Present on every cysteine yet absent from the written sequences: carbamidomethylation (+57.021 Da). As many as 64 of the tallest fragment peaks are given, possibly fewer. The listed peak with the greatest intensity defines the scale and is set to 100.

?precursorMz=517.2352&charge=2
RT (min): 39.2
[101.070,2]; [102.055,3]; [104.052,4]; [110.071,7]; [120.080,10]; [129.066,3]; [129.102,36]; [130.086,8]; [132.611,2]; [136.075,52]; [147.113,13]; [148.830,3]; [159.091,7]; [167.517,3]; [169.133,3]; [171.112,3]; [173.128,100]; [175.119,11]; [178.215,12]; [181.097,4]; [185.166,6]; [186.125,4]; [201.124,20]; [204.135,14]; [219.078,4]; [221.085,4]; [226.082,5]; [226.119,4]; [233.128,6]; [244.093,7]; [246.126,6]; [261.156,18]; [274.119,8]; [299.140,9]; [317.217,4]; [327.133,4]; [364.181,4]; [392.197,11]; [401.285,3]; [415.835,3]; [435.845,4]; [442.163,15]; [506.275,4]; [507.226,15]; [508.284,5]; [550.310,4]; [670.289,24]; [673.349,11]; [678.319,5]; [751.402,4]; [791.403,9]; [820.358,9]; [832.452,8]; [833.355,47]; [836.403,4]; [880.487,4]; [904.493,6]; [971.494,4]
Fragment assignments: {"104.05": "immonium M", "129.10": "y1-H2O", "130.09": "y1-NH3", "136.08": "immonium Y", "147.11": "y1", "173.13": "a2", "201.12": "b2", "261.16": "y2", "327.13": "y5-NH3^2+", "364.18": "b3", "392.20": "y3", "442.16": "int YYD", "507.23": "y4", "670.29": "y5", "833.36": "y6"}
Sequence: SLYYDMNK
Estimated confidence: near certain
Theoretical neutral mass: 1032.4586 Da
Bond coverage: 6 of 7
Protein: Receptor-type tyrosine-protein phosphatase mu (PTPRM, P28827)
Position in protein: 1169-1176
Taxon: Homo sapiens
Precursor neutral mass: 1032.456 Da

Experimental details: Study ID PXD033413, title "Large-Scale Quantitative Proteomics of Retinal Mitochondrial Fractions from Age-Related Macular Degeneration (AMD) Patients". Sample: Homo sapiens. The sample: material: retinal pigment epithelium, organelle-enriched fraction; clinical group: no AMD (Minnesota Grading System stage 1). The protease used was trypsin. Data were collected on Orbitrap Fusion Lumos.